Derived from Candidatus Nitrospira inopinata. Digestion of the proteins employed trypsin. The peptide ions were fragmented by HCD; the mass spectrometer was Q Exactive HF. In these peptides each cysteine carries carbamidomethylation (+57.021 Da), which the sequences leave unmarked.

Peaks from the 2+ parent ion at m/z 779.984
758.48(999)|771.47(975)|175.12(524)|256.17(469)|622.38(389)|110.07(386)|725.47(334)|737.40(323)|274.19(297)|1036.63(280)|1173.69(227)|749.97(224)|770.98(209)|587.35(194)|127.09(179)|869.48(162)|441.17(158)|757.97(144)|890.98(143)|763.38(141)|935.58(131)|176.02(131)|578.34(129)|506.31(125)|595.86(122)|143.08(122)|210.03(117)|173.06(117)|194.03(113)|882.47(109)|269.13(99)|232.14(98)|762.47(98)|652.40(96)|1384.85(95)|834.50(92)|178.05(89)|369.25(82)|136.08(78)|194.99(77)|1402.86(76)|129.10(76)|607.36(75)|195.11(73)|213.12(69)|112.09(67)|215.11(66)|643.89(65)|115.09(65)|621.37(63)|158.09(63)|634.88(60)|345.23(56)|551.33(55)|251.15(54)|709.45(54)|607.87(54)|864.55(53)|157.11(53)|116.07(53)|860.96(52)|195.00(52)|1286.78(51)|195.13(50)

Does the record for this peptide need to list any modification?
Yes. Modification entry: carbamylation on the N-terminus.

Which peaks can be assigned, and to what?
precursor-NH3 2+ at 771.47, y1 at 175.12, b2 at 256.17, imm(H) at 110.07, y7 at 725.47, y10-NH3 at 1036.63, y11-NH3 at 1173.69, precursor-H2O 2+ at 770.98, y11-NH3 2+ at 587.35, y9-NH3 at 935.58, b4 at 506.31, y11 2+ at 595.86, b1 at 143.08, y2 at 232.14, y12 2+ at 652.40, b13 at 1384.85, b7 at 834.50, b3 at 369.25, b5 at 607.36, imm(R-NH3) at 112.09, y2-NH3 at 215.11, y12-NH3 2+ at 643.89, a1 at 115.09, y1-NH3 at 158.09, y3 at 345.23, b10 2+ at 551.33, int IH at 251.15, b11 2+ at 607.87, y8-NH3 at 864.55, y1-H2O at 157.11, y12-NH3 at 1286.78

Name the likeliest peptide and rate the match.
  (carb)-VIIHTARPGIIIGR: 90%

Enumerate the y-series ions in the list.
y1, y2, y3, y7, y11 and y12.